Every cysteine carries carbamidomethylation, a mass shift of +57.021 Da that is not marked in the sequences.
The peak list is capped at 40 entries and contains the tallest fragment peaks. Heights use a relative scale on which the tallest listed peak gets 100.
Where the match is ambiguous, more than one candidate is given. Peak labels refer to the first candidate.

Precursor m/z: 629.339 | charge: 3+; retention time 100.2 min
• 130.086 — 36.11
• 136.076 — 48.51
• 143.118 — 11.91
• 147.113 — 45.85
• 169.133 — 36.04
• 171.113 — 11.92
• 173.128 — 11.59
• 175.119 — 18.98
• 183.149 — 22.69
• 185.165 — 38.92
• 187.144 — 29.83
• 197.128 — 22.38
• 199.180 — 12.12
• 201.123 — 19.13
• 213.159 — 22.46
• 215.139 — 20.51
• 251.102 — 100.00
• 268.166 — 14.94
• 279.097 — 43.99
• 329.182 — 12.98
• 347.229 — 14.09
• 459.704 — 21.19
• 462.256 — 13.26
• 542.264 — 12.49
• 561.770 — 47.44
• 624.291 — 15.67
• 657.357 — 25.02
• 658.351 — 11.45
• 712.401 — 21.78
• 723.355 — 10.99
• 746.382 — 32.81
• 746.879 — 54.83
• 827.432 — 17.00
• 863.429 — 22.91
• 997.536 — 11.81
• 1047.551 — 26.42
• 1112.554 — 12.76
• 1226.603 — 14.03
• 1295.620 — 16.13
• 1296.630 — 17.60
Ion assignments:
147.113: y1
347.229: y3
462.256: y4
712.401: y6
827.432: y7
997.536: y9
1112.554: y10
1226.603: y11
130.086: y1-17
Call: KVITAFNDGLN(+0.98)HLDSLK (secure, 99%)
PTMs: deamidation on N11
Elemental formula: C84H136N22O27
Share of listed intensity explained: 19%
Backbone bonds with an ion: 8 of 16
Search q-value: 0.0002
Neutral mass: 1884.995 Da
Residues the ladder does not order: K1-F6, G9-L10, H12-L13, S15-L16

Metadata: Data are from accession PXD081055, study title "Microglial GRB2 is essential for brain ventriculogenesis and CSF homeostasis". Sample source (organism): Mus musculus. Recorded for this sample: material: whole brain; genotype: microglia-specific Grb2 knockout (Cx3cr1-Cre Grb2 fl/fl); health: hydrocephalus. Protein cleavage by trypsin. Mass spectrometer Q Exactive Plus, fragmentation HCD.